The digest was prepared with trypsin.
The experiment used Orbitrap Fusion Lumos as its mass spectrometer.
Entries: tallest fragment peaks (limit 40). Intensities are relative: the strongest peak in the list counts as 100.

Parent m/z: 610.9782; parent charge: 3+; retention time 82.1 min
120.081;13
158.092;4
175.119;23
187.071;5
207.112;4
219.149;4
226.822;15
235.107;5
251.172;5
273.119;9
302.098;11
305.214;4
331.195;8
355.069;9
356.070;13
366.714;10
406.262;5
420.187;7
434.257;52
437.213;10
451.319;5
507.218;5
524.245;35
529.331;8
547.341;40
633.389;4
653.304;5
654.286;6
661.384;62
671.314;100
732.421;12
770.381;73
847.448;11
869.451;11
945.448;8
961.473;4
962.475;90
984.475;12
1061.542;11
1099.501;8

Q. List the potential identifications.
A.
1. [TMTpro]-ELNADDVVFSFDR (0.99)

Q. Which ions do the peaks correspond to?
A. y5+ = 671.314, b6+ = 962.475, y6+ = 770.381, b3+ = 661.384, b1+ = 434.257, b2+ = 547.341, y4+ = 524.245, y1+ = 175.119, imm F = 120.081, y8+ = 984.475, b4+ = 732.421, y7+ = 869.451, b7+ = 1061.542, internal ADD = 302.098, b5+ = 847.448, y3+ = 437.213, y2-NH3+ = 273.119, b6-NH3+ = 945.448, y9+ = 1099.501, b2-H2O+ = 529.331, y3-NH3+ = 420.187, y5-NH3+ = 654.286, y4-NH3+ = 507.218, y5-H2O+ = 653.304, a1+ = 406.262, internal AD = 187.071, internal FS = 235.107, a3+ = 633.389, y1-NH3+ = 158.092, cleaved tag = 305.214, internal FS-CO = 207.112

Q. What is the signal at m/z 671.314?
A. Ion: y5+. m/z: 671.314. Corresponds to the last 5 residues (FSFDR), charge 1+.

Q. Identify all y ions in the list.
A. y1, y3, y4, y5, y6, y7, y8 and y9.

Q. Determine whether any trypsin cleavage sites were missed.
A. Zero.